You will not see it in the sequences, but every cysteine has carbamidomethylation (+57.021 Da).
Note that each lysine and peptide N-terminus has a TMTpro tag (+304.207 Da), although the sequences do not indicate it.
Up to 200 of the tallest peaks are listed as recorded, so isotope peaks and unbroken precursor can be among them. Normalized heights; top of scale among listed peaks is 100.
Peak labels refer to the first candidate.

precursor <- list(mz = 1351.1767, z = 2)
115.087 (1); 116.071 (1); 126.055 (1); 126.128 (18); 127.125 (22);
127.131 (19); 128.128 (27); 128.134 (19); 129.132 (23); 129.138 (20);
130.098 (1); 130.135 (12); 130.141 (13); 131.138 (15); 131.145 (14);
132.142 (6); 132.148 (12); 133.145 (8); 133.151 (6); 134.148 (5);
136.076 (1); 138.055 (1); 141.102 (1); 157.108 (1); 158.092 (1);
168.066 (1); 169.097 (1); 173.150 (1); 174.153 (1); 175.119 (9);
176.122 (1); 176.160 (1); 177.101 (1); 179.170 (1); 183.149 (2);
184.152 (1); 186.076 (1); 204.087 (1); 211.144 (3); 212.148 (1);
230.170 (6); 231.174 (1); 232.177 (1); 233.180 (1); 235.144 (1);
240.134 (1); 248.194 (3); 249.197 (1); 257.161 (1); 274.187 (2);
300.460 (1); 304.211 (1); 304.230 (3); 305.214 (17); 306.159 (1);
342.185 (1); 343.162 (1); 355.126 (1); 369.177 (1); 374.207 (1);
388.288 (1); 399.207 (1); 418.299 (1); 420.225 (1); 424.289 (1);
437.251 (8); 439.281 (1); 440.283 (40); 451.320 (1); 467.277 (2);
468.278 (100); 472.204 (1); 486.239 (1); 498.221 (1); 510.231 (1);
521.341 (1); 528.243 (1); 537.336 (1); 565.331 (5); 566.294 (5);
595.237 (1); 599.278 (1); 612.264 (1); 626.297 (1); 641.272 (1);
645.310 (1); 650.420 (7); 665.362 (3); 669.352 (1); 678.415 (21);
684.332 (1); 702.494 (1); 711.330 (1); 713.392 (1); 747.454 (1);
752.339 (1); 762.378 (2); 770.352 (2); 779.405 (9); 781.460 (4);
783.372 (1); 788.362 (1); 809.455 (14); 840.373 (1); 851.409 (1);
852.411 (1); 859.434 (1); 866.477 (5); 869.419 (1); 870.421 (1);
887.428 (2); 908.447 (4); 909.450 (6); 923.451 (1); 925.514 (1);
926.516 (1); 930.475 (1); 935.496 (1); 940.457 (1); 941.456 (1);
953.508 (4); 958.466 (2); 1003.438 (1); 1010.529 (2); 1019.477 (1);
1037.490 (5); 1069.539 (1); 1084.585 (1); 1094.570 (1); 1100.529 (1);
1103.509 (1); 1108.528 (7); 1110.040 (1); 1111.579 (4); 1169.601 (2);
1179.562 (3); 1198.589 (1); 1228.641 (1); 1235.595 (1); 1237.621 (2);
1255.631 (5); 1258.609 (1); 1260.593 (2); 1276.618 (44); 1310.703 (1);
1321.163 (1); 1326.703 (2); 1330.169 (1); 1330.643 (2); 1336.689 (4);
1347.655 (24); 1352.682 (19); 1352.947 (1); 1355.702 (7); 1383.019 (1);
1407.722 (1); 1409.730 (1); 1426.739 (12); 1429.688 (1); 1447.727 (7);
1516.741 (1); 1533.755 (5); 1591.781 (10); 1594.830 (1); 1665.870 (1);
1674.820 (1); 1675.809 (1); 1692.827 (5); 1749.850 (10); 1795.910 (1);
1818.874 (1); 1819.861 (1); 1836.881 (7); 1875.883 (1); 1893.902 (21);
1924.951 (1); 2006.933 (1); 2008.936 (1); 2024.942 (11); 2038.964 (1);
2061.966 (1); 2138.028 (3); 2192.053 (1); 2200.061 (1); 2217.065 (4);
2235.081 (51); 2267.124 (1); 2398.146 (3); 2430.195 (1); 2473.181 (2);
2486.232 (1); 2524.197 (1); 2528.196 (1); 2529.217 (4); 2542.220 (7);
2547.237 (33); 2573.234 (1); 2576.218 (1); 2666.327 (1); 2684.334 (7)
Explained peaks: 175.12: y1, 274.19: y2, 437.25: y3, 566.29: y4, 665.36: y5, 779.41: y6, 908.45: y7, 1037.49: y8, 1108.53: y9, 1179.56: y10, 1276.62: y11, 1347.66: y12, 1533.76: y14, 468.28: b1, 565.33: b2, 678.42: b3, 809.46: b4, 866.48: b5, 953.51: b6, 1010.53: b7, 1111.58: b8, 1255.63: b10, 157.11: y1-H2O, 158.09: y1-NH3, 257.16: y2-NH3, 420.23: y3-NH3, 762.38: y6-NH3, 1019.48: y8-H2O, 1258.61: y11-H2O, 1429.69: y13-NH3, 1516.74: y14-NH3, 1875.88: y19-NH3, 2217.07: y22-NH3, 935.50: b6-H2O, 1237.62: b10-H2O, 1336.69: b11-H2O, 1407.72: b12-H2O, 440.28: a1, 537.34: a2, 650.42: a3, 781.46: a4, 925.51: a6, 141.10: int AP-CO, 169.10: int AP, 183.15: int PL-CO, 211.14: int PL, 240.13: int APA, 342.19: int PLM, 343.16: int ENV, 369.18: int PAAE, 399.21: int PLMG, 472.20: int EENV, 486.24: int PLMGS, 498.22: int PAAEE, 612.26: int PAAEEN, 136.08: Y immonium, 305.21: cleaved tag, 126.13: reporter ion, 127.13: reporter ion, 127.13: reporter ion, 128.13: reporter ion, 128.13: reporter ion, 129.13: reporter ion, 129.14: reporter ion, 130.14: reporter ion, 130.14: reporter ion, 131.14: reporter ion, 131.15: reporter ion, 132.14: reporter ion, 132.15: reporter ion, 133.15: reporter ion, 133.15: reporter ion, 134.15: reporter ion, 176.12: y1 iso1, 184.15: int PL-CO iso1, 212.15: int PL iso1
Leading candidate: YPLMGSGTGSVAPAAEENVEYVR
Confidence: near certain, 99%
Modifications: only the fixed ones | Explained intensity: 68% | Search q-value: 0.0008 | Taxon: Python bivittatus | Stretches of unproven order: none

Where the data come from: Source species: Python bivittatus. Proteolysis was carried out with trypsin. Instrument | Q Exactive HF-X. Peaks come from MaxQuant's processed lists, in which most multiply charged fragments are given as 1+.